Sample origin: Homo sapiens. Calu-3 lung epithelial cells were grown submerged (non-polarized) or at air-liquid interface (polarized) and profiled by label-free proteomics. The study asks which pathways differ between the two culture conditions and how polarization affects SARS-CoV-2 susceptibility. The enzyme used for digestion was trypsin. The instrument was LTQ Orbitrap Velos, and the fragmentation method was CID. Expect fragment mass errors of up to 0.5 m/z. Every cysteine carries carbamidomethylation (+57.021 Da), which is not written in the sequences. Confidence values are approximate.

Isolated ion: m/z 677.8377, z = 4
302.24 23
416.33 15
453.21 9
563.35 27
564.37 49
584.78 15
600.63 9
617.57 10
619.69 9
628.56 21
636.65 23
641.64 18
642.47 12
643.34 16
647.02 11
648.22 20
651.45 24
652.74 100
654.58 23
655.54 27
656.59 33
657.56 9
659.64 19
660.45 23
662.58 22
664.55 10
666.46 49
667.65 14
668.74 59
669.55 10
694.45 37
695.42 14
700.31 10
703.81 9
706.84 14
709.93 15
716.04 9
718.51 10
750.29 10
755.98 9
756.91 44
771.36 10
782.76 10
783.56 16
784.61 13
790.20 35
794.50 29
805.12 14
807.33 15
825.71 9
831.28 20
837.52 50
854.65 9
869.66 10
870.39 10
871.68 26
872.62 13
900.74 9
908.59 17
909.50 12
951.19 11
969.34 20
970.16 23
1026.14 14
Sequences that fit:
1) TPELNLDQFHDKTPYTIMFGPDK via the M+1 peak, probability 0.85
Modifications: none | Elemental formula: C123H183N29O38S | Calculated mass: 2706.3000 Da | Matched intensity: 23% | Protein: Calnexin (CANX, P27824) | Position in protein: 171-193
Fragment annotation: 416.33 y4, 563.35 y5, 651.45 b6-NH3, 694.45 y6, 695.42 y6 isotope, 756.91 y13^2+, 783.56 b7, 807.33 y7, 825.71 y14^2+, 837.52 y21^3+, 900.74 b15^2+, 908.59 y8, 909.50 y8 isotope, 951.19 b16^2+